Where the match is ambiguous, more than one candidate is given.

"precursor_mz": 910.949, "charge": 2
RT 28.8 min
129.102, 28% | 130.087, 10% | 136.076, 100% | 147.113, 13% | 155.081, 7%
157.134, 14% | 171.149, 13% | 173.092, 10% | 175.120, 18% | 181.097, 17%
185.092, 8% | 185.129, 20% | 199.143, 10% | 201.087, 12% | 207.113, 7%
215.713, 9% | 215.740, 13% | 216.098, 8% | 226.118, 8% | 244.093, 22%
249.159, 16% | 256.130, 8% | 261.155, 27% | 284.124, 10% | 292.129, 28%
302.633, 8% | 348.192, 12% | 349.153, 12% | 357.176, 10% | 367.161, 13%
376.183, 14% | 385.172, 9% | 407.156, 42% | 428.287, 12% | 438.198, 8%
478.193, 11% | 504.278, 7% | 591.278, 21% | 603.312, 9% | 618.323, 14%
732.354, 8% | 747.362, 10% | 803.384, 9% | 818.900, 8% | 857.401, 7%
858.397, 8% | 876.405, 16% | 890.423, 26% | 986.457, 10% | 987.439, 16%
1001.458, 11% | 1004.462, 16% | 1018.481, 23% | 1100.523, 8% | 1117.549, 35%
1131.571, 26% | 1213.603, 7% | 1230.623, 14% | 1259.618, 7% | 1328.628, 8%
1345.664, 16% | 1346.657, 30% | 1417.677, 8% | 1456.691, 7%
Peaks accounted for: y1 +K at 147.113, y2 +N at 261.155, y3 +D at 376.183, y4 +K at 504.278, y5 +N at 618.323, y6 +E at 747.362, y7 +E at 876.405, y8 +Q at 1004.462, y9 +L at 1117.549, y10 +I at 1230.623, y11 +D at 1345.664, y13++ +YQ at 818.900, b2 +LA at 185.129, b3 +Y at 348.192, b5 +QD at 591.278, y1-H2O at 129.102, y1-NH3 at 130.087, y7-H2O at 858.397, y8-H2O at 986.457, y8-NH3 at 987.439, y9-NH3 at 1100.523, y10-NH3 at 1213.603, y11-NH3 at 1328.628, y12-NH3 at 1456.691, a2 at 157.134, QD-CO internal at 216.098, QD internal at 244.093, YQ internal at 292.129, QDI internal at 357.176, YQD internal at 407.156, AYQD internal at 478.193, imm Y at 136.076
Ranked matches: {"LAYQDILQEENKDNK": "90%"}
Modified residues: none | Elemental formula: C78H125N21O29 | Calculated mass: 1819.8952 Da | Source protein: Annexin (EmuJ_000111500, A0A087VYF1) | Protein positions: 125-139 | Protein's organism: Echinococcus multilocularis | Neutral mass: 1819.883 Da | Order taken from the database: L1-A2

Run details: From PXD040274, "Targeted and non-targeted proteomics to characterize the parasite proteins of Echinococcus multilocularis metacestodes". Species sampled: Echinococcus multilocularis. Conditions of this sample: material: metacestode vesicle tissue; method: nanoLC C18, Q Exactive, data-dependent label-free. The peptides result from digestion with trypsin. Ions fragmented via HCD.